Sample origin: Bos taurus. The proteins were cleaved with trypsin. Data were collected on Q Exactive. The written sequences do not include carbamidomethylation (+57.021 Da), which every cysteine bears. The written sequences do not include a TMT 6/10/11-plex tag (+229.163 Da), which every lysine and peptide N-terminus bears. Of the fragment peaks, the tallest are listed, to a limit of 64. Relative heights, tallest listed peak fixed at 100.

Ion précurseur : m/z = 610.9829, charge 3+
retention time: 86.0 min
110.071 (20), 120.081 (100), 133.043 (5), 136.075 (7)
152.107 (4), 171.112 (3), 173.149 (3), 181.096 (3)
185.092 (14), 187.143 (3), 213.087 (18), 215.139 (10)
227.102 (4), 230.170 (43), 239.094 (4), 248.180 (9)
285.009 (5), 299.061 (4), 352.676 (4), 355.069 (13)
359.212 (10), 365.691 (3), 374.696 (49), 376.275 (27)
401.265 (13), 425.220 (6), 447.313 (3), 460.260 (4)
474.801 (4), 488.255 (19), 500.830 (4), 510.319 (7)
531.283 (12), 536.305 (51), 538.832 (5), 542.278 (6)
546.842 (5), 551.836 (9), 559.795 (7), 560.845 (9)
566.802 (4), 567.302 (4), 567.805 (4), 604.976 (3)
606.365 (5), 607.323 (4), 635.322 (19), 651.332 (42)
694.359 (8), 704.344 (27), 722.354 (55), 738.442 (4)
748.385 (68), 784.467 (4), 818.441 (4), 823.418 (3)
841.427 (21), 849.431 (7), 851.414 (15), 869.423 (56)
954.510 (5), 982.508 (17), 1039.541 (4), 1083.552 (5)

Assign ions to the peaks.
F immonium: 120.081
C(cam) immonium: 133.043
internal-PD-CO: 185.092
internal-LT-CO: 187.143
internal-PD: 213.087
internal-LT: 215.139
cleaved tag: 230.170
b_1: 359.212
y_4-H2O++: 365.691
y_4++: 374.696
y_1: 376.275
y_5++: 425.220
a_2: 460.260
b_2: 488.255
y_2: 536.305
p-H2O+++: 604.976
a_3: 607.323
b_3: 635.322
y_3: 651.332
a_4: 694.359
b_4-H2O: 704.344
b_4: 722.354
y_4: 748.385
a_5: 841.427
y_5: 849.431
b_5-H2O: 851.414
b_5: 869.423
a_6: 954.510
b_6: 982.508
b_7: 1083.552

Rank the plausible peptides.
EEFSFLTPDCK
Chance of being right: 0.99

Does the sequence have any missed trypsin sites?
None present.

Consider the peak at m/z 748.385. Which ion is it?
Peak at m/z 748.385, assigned y_4: the last 4 residues (PDCK), charge 1+.

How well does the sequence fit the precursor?
Compared with the calculated m/z (610.9831), the error amounts to -0.4 ppm.

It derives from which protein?
Kininogen-2 (KNG2, P01045), residues 208 to 218; the same sequence is also encoded elsewhere (other genes: 1).